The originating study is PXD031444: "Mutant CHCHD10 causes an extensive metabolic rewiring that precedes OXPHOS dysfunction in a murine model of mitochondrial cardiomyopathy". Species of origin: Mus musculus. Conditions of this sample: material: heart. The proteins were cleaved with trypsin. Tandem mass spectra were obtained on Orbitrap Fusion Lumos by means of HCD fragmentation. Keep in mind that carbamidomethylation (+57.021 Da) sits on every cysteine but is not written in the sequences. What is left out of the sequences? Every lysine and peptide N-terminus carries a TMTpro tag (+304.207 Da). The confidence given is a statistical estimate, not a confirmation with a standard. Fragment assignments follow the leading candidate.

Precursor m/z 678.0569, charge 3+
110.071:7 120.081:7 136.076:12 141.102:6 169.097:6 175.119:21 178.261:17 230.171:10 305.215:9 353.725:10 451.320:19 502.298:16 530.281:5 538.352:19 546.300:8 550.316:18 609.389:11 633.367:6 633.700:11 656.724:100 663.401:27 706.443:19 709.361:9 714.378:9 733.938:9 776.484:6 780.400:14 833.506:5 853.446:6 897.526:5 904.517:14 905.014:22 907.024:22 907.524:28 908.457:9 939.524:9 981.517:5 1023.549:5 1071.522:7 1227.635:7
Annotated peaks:
mz,ion
175.119,y1
305.215,cleaved tag
502.298,y4
656.724,precursor-CH4SO+++
714.378,y6
853.446,y7-NH3
981.517,y8-NH3
Proposed peptide: TAM(ox)LLALQRPDVVER
Confidence: 60%
Lower-ranked matches: anything else, probability 40%
Observed mass: 2031.149 Da
Probably co-isolated: SSAILGQYQAYSGQVR, charge 3, m/z 678.03; its peaks: y5 546.300, b3 550.316, b4 663.401, y6 709.361, b5 776.484, y7 780.400, b6 833.506, y8 908.457, y9 1071.522